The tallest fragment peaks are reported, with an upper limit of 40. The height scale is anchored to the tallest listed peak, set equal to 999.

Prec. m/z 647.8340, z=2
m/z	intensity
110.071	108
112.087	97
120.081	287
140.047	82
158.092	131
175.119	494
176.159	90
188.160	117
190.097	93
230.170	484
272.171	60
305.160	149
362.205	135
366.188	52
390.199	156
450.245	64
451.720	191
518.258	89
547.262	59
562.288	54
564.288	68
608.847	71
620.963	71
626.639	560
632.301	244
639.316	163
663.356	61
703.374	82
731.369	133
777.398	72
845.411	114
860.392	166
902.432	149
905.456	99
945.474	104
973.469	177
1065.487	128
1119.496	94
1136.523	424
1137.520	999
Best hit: [TMT6plex]-C[Carbamidomethyl]QNVNGAFR
Match confidence: near certain
Elemental formula: C51[13C]4H88N17[15N]O16S
Calculated mass: 1293.6451 Da
Mass error: +6.4 ppm
Backbone bonds with an ion: 8 of 8
Source protein: Uncharacterized protein (NEMVEDRAFT_v1g11770, A7SBY8)
Protein positions: 240-248
Taxon: Nematostella vectensis
Order taken from the database: none
Labelled peaks:
110.071	108	?
112.087	97	Imm-R-17
120.081	287	Imm-F
140.047	82	?
158.092	131	y1-17
175.119	494	y1
176.159	90	?
188.160	117	?
190.097	93	?
230.170	484	tag ion
272.171	60	?
305.160	149	y2-17
362.205	135	a1
366.188	52	?
390.199	156	b1
450.245	64	y4
451.720	191	?
518.258	89	b2
547.262	59	y5-17
562.288	54	?
564.288	68	y5
608.847	71	?
620.963	71	?
626.639	560	?
632.301	244	b3
639.316	163	precursor-17^2+
663.356	61	y6
703.374	82	a4
731.369	133	b4
777.398	72	y7
845.411	114	b5
860.392	166	?
902.432	149	b6
905.456	99	y8
945.474	104	a7
973.469	177	b7
1065.487	128	?
1119.496	94	?
1136.523	424	?
1137.520	999	?

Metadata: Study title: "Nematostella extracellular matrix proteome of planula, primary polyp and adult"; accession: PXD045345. The origin of the sample is Nematostella vectensis. Experimental condition: material: decellularized mesoglea (extracellular matrix). Enzyme used for proteolysis: trypsin. Instrument = Q Exactive.